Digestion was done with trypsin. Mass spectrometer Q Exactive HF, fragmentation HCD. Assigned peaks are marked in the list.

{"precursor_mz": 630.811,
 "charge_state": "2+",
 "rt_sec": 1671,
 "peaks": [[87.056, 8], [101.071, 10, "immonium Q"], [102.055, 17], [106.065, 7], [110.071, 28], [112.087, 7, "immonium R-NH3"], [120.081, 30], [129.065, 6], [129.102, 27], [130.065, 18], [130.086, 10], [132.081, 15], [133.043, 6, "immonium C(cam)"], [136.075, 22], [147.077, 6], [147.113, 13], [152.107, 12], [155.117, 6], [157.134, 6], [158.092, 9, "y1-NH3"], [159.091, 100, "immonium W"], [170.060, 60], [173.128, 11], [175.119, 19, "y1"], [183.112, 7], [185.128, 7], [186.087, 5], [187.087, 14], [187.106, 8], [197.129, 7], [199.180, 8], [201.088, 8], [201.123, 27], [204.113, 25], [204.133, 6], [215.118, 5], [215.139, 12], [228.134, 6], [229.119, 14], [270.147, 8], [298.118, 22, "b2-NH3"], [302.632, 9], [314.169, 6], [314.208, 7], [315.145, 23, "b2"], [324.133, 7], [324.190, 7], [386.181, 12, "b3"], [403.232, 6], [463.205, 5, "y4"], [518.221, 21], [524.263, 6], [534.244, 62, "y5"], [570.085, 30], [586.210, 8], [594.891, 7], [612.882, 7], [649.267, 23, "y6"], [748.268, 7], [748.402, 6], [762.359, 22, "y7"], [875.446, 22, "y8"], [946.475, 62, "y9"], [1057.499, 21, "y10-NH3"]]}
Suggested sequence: WQALLDAC(cam)AGR
Probability correct: 0.99
Mods: carbamidomethylation on C8
Formula: C54H85N17O16S
Calculated monoisotopic mass: 1259.6081 Da
Bonds covered: 7 of 10
Measured neutral mass: 1259.607 Da
Stretches of unproven order: W1-Q2, C8-G10